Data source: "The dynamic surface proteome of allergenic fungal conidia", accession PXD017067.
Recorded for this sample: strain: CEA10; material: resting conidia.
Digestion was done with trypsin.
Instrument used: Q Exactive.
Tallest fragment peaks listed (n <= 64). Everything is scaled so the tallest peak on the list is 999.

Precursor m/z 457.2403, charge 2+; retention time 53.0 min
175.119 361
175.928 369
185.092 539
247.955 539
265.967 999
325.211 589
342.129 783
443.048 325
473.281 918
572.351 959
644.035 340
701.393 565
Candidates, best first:
* DPEVVAQR - firm
Chemical formula: C38H64N12O14
Bonds covered: 4 of 7
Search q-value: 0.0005
Ion assignments: 572.351 (y5) | 473.281 (y4) | 342.129 (b3) | 701.393 (y6) | 185.092 (a2) | 175.119 (y1)